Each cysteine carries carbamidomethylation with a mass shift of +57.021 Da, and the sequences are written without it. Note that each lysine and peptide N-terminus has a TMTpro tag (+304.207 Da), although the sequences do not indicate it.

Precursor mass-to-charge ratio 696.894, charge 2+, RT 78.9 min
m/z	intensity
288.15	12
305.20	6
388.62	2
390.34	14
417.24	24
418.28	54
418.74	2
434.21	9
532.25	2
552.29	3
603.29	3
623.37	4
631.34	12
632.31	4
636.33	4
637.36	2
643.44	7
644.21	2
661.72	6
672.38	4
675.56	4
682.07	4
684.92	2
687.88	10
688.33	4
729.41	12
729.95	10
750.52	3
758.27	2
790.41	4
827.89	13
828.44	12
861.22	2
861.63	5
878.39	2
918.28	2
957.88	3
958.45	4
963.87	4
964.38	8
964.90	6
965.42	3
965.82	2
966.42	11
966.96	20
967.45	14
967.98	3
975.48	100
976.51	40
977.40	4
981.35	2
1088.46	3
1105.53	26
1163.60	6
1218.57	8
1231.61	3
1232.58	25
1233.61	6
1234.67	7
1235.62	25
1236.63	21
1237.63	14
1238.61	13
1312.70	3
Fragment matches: 288.15 y2 +LR, 417.24 y3 +E, 532.25 y4 +D, 603.29 y5 +A, 878.39 y7 +QF, 975.48 y8 +P, 418.28 b1 +L, 643.44 b3 +PQ, 790.41 b4 +F, 861.63 b5 +A, 1105.53 b7 +DE, 1218.57 b8 +L, 1088.46 b7-17, 390.34 a1, 687.88 prec-18(2+)
Peptide: LPQFADELR
Match confidence: 99%
Alternatives: -
Intensity explained: 42% | Bond coverage: 8 of 8 | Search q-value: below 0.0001 | Organism: Streptomyces formicae | Measured neutral mass: 1391.773 Da | Order not shown by the fragments: none

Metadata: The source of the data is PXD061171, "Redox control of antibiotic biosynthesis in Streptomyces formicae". The sample material stems from Streptomyces formicae. Sample conditions: material: whole-cell biomass; medium: SFM agar; time: 5 days growth. Proteins were cut into peptides with trypsin. Fragmentation was carried out by CID, with Orbitrap Eclipse as the instrument. Fragment tolerance: 0.5 m/z.